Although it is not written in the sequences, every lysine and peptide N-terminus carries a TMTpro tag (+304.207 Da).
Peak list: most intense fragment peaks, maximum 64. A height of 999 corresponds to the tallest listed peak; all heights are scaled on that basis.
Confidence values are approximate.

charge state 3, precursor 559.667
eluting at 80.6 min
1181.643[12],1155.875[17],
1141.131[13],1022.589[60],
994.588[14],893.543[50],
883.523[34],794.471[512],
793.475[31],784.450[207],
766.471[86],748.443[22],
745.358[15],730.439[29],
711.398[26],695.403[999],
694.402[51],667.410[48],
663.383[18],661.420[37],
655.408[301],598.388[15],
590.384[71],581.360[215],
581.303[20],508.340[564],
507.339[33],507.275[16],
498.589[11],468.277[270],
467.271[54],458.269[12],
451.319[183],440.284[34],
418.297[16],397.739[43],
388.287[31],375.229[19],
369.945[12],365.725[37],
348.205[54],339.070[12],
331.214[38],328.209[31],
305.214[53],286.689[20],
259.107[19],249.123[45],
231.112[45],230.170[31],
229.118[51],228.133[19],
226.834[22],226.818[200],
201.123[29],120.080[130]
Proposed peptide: YLNVVEFGK
Estimated confidence: 99%
Mods: only the fixed ones
Chemical formula: C67[13C]14H127N13[15N]4O20
Calculated monoisotopic mass: 1675.9794 Da
Share of listed intensity explained: 77%
Protein match: Penicillin-binding protein (Bd0141, Q6MRE6)
Protein positions: 148-156
Organism: Bdellovibrio bacteriovorus
Matched peaks: 120.080 -> imm. F, 201.123 -> internal VE-CO, 228.133 -> internal LN, 229.118 -> internal VE, 305.214 -> cleaved tag, 328.209 -> y3^2+, 440.284 -> a1, 451.319 -> y1, 468.277 -> b1, 508.340 -> y2, 581.360 -> b2, 655.408 -> y3, 667.410 -> a3, 695.403 -> b3, 766.471 -> a4, 784.450 -> y4, 794.471 -> b4, 883.523 -> y5, 893.543 -> b5, 994.588 -> a6, 1022.589 -> b6

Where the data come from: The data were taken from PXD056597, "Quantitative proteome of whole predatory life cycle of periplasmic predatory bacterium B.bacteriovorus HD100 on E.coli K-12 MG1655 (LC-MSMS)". Species: Bdellovibrio bacteriovorus HD100. Sample conditions: strain: HD100 and K-12 MG1655; material: cell pellet; genotype: wild type; medium: Ca/HEPES buffer. Cleaved with trypsin. The instrument in this experiment was Orbitrap Fusion Lumos.